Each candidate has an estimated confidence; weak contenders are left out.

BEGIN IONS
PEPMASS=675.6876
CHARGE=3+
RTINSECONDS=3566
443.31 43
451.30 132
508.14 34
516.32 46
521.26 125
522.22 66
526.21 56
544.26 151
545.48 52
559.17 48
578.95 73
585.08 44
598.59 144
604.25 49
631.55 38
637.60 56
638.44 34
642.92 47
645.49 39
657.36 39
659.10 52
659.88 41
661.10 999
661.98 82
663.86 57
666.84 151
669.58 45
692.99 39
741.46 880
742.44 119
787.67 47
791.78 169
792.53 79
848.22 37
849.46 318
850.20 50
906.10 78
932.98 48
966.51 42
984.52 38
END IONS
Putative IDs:
1. VDIDTPDIDIHGPEGK[+304.2071]: 0.99
Mods: a TMTpro tag on K16; Formula: C82[13C]7H142N20[15N]2O31; Precursor error: +1.1 ppm; Intensity explained: 47%; Bonds covered: 8 of 15; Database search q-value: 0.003; Protein match: Neuroblast differentiation-associated protein AHNAK (AHNAK, Q09666); Residues: 4096-4111
Assigned peaks: 451.30 -> y1 | 521.26 -> y7^2 | 578.95 -> y8^2 | 692.99 -> y10^2 | 741.46 -> y11^2 | 849.46 -> y13^2 | 906.10 -> y14^2 | 443.31 -> b4 | 544.26 -> b5 | 984.52 -> b9 | 598.59 -> y14-H2O^3 | 791.78 -> y5 or y12^2

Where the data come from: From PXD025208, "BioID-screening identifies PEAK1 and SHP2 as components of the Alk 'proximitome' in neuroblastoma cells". The sample was prepared from Homo sapiens. Experimental condition: strain: neuroblastoma cell line expressing inducible ALK-BirA*; material: cells; extract: streptavidin pull-down of biotinylated proteins. Proteins were proteolysed with trypsin. Recorded with CID fragmentation (instrument: Orbitrap Fusion Lumos). Low-resolution MS/MS; allow 0.5 m/z on fragment masses.